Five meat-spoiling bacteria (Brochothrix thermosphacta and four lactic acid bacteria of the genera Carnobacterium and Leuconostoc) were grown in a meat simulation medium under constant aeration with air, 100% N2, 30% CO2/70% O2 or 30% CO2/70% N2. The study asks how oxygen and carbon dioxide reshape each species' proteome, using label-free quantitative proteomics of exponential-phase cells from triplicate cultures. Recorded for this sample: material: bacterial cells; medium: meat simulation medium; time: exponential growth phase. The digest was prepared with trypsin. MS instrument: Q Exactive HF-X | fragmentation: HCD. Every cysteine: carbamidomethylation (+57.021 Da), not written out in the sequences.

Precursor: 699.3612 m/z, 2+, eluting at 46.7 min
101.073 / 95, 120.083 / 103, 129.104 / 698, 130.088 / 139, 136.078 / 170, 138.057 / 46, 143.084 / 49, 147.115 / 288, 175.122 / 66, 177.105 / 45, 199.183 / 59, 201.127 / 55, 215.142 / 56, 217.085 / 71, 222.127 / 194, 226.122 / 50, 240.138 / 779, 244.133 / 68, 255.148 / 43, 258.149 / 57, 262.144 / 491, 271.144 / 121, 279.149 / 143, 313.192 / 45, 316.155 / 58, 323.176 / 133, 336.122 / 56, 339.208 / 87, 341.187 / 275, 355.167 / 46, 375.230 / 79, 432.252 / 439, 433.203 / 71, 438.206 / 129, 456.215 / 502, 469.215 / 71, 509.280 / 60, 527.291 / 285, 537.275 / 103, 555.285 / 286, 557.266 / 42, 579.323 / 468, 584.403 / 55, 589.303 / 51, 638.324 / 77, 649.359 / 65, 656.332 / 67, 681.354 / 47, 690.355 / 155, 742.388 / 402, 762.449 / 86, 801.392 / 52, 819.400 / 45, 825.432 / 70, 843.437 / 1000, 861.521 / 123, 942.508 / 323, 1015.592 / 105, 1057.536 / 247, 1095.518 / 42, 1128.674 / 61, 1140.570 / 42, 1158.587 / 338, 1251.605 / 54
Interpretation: (pyro)-QKTDVTYFGIDK (prob. 99%)
Modified residues: cyclisation to pyroglutamate on the N-terminus
Elemental formula: C64H96N14O21
Matched intensity: 84%
Cleavages seen: 10 of 11
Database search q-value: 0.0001
Protein match: Putative hemin transport system permease protein HrtB (BTBSAS_10223, A0A1D2KZ04)
Protein positions: 103-114
Species: Brochothrix thermosphacta
Measured neutral mass: 1396.708 Da
Peak identities:
y7	843.437
b2	240.138
y1-H2O	129.104
b4	456.215
y2	262.144
y5	579.323
y4	432.252
y6	742.388
y10	1158.587
y8	942.508
y1	147.115
b5	555.285
a5	527.291
b3	341.187
y9	1057.536
b2-H2O	222.127
immonium Y	136.078
precursor-H2O²⁺	690.355
y1-NH3	130.088
b3-H2O	323.176
b4-H2O	438.206
b5-H2O	537.275
immonium F	120.083
immonium Q	101.073
y3	375.230
b6-H2O	638.324
internal TYFG	469.215
internal TD	217.085
y7-H2O	825.432
y2-H2O	244.133
b6	656.332
internal TDV	316.155
internal VT	201.127
b11	1251.605
b7-H2O	801.392
a3	313.192
b7	819.400
y10-H2O	1140.570